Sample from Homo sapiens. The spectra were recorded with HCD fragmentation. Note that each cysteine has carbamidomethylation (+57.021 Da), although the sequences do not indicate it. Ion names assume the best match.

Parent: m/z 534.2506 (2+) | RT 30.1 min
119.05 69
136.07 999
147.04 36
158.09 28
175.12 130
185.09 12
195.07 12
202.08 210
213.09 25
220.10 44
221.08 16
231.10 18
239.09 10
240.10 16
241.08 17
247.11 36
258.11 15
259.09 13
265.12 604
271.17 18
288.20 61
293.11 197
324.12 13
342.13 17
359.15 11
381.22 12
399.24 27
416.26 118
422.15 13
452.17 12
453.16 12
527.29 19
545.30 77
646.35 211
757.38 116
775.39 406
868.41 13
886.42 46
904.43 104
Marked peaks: 175.12 = y1, 288.20 = y2, 416.26 = y3, 545.30 = y4, 646.35 = y5, 775.39 = y6, 904.43 = y7, 293.11 = b2, 422.15 = b3, 158.09 = y1-17, 271.17 = y2-17, 399.24 = y3-17, 527.29 = y4-18, 757.38 = y6-18, 886.42 = y7-18, 265.12 = a2, 213.09 = internal-ET-18, 231.10 = internal-ET, 240.10 = internal-EQ-18, 241.08 = internal-EE-18, 258.11 = internal-EQ, 259.09 = internal-EE, 359.15 = internal-TEQ, 136.07 = immonium Y
Candidates:
* YEETEQLR	99%
Chemical formula: C45H70N12O18
Theoretical neutral mass: 1066.4931 Da
Precursor mass error: -6.0 ppm
Explained intensity: 86%
Cleavages seen: 7 of 7
Observed mass: 1066.487 Da